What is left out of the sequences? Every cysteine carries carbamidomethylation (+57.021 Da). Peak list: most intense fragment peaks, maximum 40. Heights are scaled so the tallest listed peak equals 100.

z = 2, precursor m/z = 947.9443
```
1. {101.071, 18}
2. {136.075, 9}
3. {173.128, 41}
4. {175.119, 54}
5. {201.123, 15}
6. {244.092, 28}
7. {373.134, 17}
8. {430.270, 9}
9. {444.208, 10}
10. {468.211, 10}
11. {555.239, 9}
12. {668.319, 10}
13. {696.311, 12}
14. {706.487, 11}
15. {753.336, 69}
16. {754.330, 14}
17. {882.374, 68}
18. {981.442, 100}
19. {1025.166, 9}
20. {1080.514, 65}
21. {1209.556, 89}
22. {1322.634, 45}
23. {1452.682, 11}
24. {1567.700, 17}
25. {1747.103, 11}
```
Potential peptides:
#1 SLQDELEVVEGMQFDR (confidence 0.99)
Modified residues: none | Formula: C80H127N21O30S | Theoretical neutral mass: 1893.8778 Da | Precursor mass error: -2.0 ppm | Bond coverage: 10 of 15 | Source protein: Chaperonin GroEL (groEL, B9L698) | Location: 182-197 | Measured neutral mass: 1893.874 Da | Residues whose order the peaks leave open: S1-L2, Q3-D4, M12-D15
Fragment annotation:
101.071 imm Q
173.128 a(2)
175.119 y(1)
201.123 b(2)
244.092 internal QD
373.134 internal QDE
444.208 b(4)
555.239 b(5)-18
668.319 b(6)-18
696.311 y(5)
753.336 y(6)
882.374 y(7)
981.442 y(8)
1080.514 y(9)
1209.556 y(10)
1322.634 y(11)

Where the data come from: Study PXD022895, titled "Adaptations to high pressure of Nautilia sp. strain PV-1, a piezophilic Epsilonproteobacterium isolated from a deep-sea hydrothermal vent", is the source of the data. Origin (species): Nautilia sp. PV-1. Enzyme used for proteolysis: trypsin. Which instrument? Q Exactive HF.